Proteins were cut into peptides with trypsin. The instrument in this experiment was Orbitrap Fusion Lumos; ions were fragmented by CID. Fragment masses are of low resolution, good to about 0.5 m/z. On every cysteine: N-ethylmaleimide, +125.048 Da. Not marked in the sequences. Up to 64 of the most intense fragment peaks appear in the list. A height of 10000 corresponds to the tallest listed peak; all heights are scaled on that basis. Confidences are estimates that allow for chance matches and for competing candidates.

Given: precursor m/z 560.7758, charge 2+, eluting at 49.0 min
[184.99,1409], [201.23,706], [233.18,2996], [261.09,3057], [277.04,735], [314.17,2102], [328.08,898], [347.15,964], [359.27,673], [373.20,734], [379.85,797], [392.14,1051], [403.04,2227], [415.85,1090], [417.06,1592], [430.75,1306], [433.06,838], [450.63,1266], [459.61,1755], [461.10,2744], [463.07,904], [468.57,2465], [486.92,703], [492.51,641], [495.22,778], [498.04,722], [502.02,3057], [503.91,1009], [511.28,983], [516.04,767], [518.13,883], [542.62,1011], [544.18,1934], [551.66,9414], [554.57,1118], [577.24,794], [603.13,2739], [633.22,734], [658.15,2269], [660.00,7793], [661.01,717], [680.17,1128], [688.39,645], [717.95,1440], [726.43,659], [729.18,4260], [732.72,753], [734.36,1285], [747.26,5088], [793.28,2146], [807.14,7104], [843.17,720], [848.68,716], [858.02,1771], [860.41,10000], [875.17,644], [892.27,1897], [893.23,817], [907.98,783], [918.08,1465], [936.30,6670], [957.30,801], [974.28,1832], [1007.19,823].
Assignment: IAEFGTVCR 0.99
Mods: only the fixed ones | Molecular formula: C49H77N13O15S | Calculated monoisotopic mass: 1119.5383 Da | Error: -1.1 ppm | Explained intensity: 41% | Bond coverage: 7 of 8 | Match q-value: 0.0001 | Precursor neutral mass: 1119.537 Da | Order not shown by the fragments: C8-R9
Assigned peaks: y_2 at 403.04, y_3 at 502.02, y_4 at 603.13, y_5 at 660.00, y_6 at 807.14, y_7 at 936.30, y_7^2 at 468.57, y_8 at 1007.19, b_2 at 184.99, b_3 at 314.17, b_4 at 461.10, b_5 at 518.13, y_8-18^2 at 495.22, parent-18^2 at 551.66, y_5 iso1 at 661.01